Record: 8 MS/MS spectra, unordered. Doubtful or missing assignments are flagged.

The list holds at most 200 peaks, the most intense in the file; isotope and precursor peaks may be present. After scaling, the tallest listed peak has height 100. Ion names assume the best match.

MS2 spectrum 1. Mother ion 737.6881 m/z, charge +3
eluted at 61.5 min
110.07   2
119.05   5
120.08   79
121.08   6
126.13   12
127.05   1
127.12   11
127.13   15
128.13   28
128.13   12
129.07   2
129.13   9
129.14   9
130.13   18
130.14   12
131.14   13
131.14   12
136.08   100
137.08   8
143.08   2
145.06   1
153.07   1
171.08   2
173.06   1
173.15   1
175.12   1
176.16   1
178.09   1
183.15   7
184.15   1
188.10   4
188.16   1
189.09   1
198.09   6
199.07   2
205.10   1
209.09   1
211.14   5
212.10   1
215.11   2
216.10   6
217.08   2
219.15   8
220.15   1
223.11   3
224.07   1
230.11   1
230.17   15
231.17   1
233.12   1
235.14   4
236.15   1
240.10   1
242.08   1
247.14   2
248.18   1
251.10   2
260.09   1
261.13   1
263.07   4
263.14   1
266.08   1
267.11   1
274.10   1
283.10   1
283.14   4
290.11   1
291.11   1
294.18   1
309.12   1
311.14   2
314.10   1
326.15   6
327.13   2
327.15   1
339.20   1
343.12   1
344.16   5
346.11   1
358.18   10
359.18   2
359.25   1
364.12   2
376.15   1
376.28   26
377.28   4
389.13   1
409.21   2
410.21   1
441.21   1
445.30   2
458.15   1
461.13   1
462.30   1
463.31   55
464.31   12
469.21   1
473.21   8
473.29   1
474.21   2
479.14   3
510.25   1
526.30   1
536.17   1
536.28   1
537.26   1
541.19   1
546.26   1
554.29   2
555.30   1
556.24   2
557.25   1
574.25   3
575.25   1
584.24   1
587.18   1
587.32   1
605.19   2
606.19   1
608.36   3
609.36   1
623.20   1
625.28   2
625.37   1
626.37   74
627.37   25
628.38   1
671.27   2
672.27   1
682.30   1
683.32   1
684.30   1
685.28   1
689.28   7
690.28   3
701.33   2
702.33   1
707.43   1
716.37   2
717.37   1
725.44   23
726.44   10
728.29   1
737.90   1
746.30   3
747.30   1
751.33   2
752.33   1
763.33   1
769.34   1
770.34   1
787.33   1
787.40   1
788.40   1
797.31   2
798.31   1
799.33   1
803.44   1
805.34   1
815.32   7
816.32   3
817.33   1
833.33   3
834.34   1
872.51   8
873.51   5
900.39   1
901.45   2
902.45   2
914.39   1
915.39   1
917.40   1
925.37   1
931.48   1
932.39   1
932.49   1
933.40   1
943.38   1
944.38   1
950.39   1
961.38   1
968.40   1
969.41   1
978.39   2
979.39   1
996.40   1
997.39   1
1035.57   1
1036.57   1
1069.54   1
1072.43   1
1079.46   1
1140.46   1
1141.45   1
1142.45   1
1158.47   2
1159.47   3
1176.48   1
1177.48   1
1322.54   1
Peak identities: -
Best candidate: unknown

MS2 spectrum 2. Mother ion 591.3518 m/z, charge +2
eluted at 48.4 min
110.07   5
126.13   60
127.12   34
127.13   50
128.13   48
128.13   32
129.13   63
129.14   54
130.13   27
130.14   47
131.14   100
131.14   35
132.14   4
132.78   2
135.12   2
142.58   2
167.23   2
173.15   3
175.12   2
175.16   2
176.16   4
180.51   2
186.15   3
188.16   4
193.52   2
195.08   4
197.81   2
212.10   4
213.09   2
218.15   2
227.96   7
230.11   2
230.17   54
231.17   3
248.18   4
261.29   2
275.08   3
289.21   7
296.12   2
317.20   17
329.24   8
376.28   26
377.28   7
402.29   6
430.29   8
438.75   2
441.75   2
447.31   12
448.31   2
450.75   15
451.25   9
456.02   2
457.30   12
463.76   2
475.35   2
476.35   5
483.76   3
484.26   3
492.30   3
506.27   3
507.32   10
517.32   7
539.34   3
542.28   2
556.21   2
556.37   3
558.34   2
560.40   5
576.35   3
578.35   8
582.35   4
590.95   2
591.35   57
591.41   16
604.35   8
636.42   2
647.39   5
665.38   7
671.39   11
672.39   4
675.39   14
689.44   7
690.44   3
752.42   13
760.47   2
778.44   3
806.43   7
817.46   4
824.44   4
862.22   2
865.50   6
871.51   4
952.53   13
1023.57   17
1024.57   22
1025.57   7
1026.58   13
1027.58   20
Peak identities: reporter ion at 126.13 | reporter ion at 127.12 | reporter ion at 127.13 | reporter ion at 128.13 | reporter ion at 128.13 | reporter ion at 129.13 | reporter ion at 129.14 | reporter ion at 130.13 | reporter ion at 130.14 | reporter ion at 131.14 | reporter ion at 131.14 | reporter ion 13C at 132.14 | whole tag at 230.17 | whole tag 13C at 231.17 | a1 at 289.21 | b1 at 317.20 | y1 at 376.28 | y1 13C at 377.28 | y2-NH3 at 430.29 | y2 at 447.31 | y2 13C at 448.31 | b3 at 517.32 | a4 at 576.35 | y3 at 578.35 | p-H2O²⁺ at 582.35 | p²⁺ at 591.35 | b4 at 604.35 | y4 at 665.38 | a6 at 778.44 | b6 at 806.43 | y6 at 865.50
Best candidate: (+229.16)-SSLSMAK(+229.16)
Conf.: 35%
Other candidates: (+229.16)-SLSSMAK(+229.16), 5%
The peaks leave doubt about the order of one residue pair.

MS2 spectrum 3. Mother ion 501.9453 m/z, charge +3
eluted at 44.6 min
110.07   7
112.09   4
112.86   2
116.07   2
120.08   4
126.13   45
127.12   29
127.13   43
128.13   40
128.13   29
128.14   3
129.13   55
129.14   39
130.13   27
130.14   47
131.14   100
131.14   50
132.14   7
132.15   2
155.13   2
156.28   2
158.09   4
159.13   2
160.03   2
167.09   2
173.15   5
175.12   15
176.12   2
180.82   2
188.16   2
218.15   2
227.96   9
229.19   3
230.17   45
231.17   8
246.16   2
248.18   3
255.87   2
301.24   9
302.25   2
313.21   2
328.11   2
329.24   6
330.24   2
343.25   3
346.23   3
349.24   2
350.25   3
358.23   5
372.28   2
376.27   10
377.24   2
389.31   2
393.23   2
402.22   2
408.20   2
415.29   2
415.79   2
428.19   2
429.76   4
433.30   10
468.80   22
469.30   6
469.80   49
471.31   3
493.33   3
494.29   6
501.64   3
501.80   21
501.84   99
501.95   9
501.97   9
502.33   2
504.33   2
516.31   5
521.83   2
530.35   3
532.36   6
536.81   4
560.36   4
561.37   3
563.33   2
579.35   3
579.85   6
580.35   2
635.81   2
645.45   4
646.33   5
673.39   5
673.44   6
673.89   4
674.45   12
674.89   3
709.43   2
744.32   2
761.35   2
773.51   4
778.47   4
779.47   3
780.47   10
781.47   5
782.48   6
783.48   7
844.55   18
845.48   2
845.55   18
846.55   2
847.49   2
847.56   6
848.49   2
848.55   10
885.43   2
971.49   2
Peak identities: immonium R-NH3 at 112.09 | immonium F at 120.08 | reporter ion at 126.13 | reporter ion at 127.12 | reporter ion at 127.13 | reporter ion at 128.13 | reporter ion at 128.13 | reporter ion at 128.14 | reporter ion at 129.13 | reporter ion at 129.14 | reporter ion at 130.13 | reporter ion at 130.14 | reporter ion at 131.14 | reporter ion at 131.14 | reporter ion 13C at 132.14 | reporter ion 13C at 132.15 | y1-NH3 at 158.09 | y1 at 175.12 | y1 13C at 176.12 | whole tag at 230.17 | whole tag 13C at 231.17 | y2 at 246.16 | a1 at 349.24 | b1 at 377.24 | b5²⁺ at 429.76 | p³⁺ at 501.95 | b2-NH3 at 516.31 | y7 at 646.33 | y8-NH3 at 744.32 | y8 at 761.35 | y10 at 971.49
Best candidate: (+229.16)-FRPIDGNATGAR
Conf.: 75%

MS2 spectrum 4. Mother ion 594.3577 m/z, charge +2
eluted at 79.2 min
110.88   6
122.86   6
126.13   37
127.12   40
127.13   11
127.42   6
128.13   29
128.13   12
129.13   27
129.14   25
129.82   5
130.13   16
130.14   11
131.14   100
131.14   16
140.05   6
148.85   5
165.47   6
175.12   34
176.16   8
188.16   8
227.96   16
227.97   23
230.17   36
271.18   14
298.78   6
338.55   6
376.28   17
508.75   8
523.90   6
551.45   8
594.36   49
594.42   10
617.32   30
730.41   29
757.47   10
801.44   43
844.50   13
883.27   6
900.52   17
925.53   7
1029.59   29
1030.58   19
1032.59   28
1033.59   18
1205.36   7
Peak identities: reporter ion at 126.13 | reporter ion at 127.12 | reporter ion at 127.13 | reporter ion at 128.13 | reporter ion at 128.13 | reporter ion at 129.13 | reporter ion at 129.14 | reporter ion at 130.13 | reporter ion at 130.14 | reporter ion at 131.14 | reporter ion at 131.14 | y1 at 175.12 | whole tag at 230.17 | y2-NH3 at 271.18 | p²⁺ at 594.36 | b3 at 617.32 | b4 at 730.41 | y6 at 757.47 | b5 at 801.44 | y7 at 844.50 | b6 at 900.52
Best candidate: (+229.16)-NSWLAVLR
Conf.: 99%
Mass error: -1.4 ppm
From protein: Protein outspread (osp, Q27421)

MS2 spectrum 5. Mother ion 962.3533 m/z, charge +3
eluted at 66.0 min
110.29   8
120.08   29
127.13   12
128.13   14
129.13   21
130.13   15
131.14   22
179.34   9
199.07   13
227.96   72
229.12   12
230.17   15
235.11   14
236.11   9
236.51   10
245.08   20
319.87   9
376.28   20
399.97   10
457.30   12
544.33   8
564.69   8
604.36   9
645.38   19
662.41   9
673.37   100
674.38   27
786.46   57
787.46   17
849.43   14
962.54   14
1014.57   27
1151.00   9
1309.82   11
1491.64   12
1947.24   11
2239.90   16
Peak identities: -
Best candidate: not identified

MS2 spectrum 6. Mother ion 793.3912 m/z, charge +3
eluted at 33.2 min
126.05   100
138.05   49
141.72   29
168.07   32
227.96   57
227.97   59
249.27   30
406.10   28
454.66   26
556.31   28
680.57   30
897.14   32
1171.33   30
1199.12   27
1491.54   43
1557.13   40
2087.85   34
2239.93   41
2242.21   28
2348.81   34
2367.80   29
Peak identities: -
Best candidate: unassigned

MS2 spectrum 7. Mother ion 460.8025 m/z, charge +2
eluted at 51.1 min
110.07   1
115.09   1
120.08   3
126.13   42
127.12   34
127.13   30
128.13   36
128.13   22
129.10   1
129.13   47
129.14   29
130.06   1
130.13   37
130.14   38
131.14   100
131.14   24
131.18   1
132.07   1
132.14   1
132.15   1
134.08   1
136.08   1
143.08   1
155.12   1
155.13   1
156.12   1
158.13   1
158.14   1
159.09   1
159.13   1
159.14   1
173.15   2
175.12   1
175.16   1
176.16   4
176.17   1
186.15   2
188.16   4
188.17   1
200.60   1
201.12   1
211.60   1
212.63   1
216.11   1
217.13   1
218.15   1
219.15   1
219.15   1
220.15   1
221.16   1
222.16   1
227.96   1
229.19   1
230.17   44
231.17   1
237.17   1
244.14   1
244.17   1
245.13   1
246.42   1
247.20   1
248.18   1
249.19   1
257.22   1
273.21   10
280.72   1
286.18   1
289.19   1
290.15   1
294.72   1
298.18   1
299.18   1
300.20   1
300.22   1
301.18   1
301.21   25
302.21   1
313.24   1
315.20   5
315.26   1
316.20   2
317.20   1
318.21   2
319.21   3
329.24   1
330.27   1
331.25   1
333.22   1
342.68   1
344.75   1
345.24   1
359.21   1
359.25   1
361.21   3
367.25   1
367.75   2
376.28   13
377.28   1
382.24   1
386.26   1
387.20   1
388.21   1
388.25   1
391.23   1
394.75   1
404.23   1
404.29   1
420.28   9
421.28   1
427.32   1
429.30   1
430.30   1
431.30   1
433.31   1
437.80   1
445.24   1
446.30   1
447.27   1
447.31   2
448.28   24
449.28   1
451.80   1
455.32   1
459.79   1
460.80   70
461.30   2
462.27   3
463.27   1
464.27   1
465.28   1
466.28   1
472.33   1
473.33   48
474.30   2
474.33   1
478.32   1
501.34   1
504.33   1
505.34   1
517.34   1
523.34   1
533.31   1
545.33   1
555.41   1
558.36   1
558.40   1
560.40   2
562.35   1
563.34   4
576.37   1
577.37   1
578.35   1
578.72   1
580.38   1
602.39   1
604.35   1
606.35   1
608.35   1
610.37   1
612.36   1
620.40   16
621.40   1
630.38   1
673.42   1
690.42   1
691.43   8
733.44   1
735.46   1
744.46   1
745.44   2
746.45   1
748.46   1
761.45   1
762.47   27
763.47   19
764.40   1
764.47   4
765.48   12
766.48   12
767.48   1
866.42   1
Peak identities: -
Best candidate: unidentified

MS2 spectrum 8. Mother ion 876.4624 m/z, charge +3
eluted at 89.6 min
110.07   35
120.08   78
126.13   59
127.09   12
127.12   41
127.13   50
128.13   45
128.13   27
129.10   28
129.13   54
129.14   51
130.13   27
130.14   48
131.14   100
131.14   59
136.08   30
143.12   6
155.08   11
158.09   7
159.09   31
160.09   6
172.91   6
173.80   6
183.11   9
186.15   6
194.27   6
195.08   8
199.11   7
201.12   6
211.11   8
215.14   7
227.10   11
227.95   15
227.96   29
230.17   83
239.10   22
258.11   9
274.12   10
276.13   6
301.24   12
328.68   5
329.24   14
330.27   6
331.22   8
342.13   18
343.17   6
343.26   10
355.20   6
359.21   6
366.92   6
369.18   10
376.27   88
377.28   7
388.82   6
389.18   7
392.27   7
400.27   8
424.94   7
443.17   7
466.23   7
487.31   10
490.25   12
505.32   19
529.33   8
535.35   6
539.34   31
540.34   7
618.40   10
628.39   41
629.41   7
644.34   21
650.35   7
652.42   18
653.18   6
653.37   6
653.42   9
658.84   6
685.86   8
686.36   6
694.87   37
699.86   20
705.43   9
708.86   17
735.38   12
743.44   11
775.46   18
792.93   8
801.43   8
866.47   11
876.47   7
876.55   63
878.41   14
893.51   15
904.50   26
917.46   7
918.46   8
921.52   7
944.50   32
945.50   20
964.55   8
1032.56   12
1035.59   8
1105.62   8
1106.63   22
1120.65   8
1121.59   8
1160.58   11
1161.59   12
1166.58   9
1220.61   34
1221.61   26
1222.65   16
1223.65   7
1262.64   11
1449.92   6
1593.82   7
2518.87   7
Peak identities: -
Best candidate: no peptide assigned

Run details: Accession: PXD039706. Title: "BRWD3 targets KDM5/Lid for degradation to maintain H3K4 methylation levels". The specimen is from Drosophila melanogaster. Conditions of this sample: material: embryos; time: 18-24 h after egg laying; extract: anti-HA immunoprecipitation; mixed conditions: BRWD3-HA IP and Oregon-R control IP, 3 replicates each. Digestion protease: trypsin. Data were collected with HCD fragmentation on Orbitrap Fusion.